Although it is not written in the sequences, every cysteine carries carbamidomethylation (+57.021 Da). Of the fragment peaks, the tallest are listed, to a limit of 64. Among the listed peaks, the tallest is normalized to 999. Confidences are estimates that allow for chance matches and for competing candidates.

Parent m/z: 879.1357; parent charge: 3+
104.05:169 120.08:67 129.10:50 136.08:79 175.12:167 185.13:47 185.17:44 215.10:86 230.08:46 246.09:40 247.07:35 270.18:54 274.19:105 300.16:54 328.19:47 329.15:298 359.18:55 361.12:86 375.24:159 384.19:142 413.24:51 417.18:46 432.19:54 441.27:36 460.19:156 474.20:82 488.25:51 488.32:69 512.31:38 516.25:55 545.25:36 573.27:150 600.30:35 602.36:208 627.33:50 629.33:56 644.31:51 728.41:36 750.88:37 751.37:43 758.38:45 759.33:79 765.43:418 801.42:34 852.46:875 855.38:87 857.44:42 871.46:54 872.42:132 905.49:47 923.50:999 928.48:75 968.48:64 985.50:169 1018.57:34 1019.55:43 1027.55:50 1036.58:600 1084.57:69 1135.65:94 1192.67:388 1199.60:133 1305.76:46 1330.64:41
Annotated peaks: imm M (104.05) | imm Y (136.08) | y1 (175.12) | int(IA) (185.13) | b2 (215.10) | int(DN) (230.08) | int(NM) (246.09) | int(DM) (247.07) | int(LGV) (270.18) | y2 (274.19) | int(IAD) (300.16) | int(LVD) (328.19) | b3 (329.15) | int(NMI) (359.18) | int(DNM) (361.12) | y3 (375.24) | int(IADL) (413.24) | int(DMLG) (417.18) | a4 (432.19) | int(DLLV) (441.27) | b4 (460.19) | int(DNMI) (474.20) | y4 (488.32) | b5 (573.27) | y5 (602.36) | b6 (644.31) | b7 (759.33) | y6 (765.43) | y7 (852.46) | b8 (872.42) | y8-H2O (905.49) | y8 (923.50) | b9-NH3 (968.48) | b9 (985.50) | y9-H2O (1018.57) | y9-NH3 (1019.55) | y9 (1036.58) | b10 (1084.57) | y10 (1135.65) | y11 (1192.67) | b11 (1199.60) | y12 (1305.76) | b12 (1330.64)
Top candidate: VDNMIADLLVDMLGVLASYNLTVR
Certainty: 0.99
Also possible: none in contention
Chemical formula: C116H195N29O36S2; Calculated monoisotopic mass: 2634.3761 Da; Error: +3.5 ppm; Intensity explained: 86%; Species: Homo sapiens

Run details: Organism: Homo sapiens. Conditions of this sample: material: cell line; strain: SNU119. Enzyme: trypsin. Method used for fragmentation: HCD.